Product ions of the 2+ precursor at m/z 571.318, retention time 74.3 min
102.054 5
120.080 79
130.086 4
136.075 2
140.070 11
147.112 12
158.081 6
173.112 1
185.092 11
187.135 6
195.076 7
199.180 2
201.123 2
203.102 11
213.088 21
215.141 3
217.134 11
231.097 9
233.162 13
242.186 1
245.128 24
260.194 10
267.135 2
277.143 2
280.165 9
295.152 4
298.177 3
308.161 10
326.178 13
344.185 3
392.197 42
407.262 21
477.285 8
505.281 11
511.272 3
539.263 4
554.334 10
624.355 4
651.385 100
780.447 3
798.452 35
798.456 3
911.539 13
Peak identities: 147.112 y1 +K, 260.194 y2 +L, 407.262 y3 +F, 554.334 y4 +F, 651.385 y5 +P, 798.456 y6 +F, 911.539 y7 +L, 231.097 b2 +ET, 344.185 b3 +L, 130.086 y1-NH3, 242.186 y2-H2O, 213.088 b2-H2O, 102.054 a1, 203.102 a2, 217.134 int. FP-CO, 245.128 int. FP, 392.197 int. FPF, 505.281 int. LFPF, 539.263 int. FPFF, 120.080 immonium F
Ranking:
- ETLFPFFLK, 99%
Mods: none; Theoretical neutral mass: 1140.6219 Da; Intensity explained: 71%; Backbone bonds with an ion: 7 of 8; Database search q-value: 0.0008; Precursor neutral mass: 1140.621 Da; Order not fixed by the main ion series: E1-T2

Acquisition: Digestion: trypsin.